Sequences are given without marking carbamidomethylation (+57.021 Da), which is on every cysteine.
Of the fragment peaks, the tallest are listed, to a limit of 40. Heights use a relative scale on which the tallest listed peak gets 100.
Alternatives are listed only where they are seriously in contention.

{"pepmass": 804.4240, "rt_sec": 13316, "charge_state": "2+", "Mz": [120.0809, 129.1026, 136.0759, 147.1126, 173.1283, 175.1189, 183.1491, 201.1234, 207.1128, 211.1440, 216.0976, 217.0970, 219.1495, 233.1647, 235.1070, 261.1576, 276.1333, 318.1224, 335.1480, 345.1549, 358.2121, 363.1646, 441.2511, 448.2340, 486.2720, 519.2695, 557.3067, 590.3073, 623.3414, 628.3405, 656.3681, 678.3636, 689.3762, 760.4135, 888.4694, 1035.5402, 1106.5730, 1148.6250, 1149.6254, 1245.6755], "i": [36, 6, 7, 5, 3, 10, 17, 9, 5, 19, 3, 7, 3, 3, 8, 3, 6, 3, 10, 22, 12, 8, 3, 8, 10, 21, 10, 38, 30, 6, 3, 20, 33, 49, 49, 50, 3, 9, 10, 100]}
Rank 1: FSQPLFQAVAAICR
How sure: very high
Other possibilities: none in contention
Share of listed intensity explained: 90% | Bond coverage: 12 of 13 | Protein: Fermitin family homolog 3 (FERMT3, Q86UX7) | Location: 116-129 | Taxon: Homo sapiens | Stretches of unproven order: F1-S2
What each peak is:
- imm F, 120.0809
- y1+, 175.1189
- int(PL-CO), 183.1491
- a2+, 207.1128
- int(PL), 211.1440
- int(SQ), 216.0976
- b2-H2O+, 217.0970
- int(LF-CO), 233.1647
- b2+, 235.1070
- int(LF), 261.1576
- int(FQ), 276.1333
- y2-NH3+, 318.1224
- y2+, 335.1480
- b3-H2O+, 345.1549
- int(PLF), 358.2121
- b3+, 363.1646
- y3+, 448.2340
- int(QPLF), 486.2720
- y4+, 519.2695
- int(PLFQA), 557.3067
- y5+, 590.3073
- y11++, 623.3414
- y6+, 689.3762
- y7+, 760.4135
- y8+, 888.4694
- y9+, 1035.5402
- y10+, 1148.6250
- y10+ isotope, 1149.6254
- y11+, 1245.6755

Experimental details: The sample was obtained from Homo sapiens. Conditions of this sample: material: peripheral blood mononuclear cell nuclear extract; treatment: none (nuclear proteome); extract: nuclear extract, FASP digest; method: label-free, SAX fractionation; fraction: SAX pH 6. Acquired with HCD fragmentation.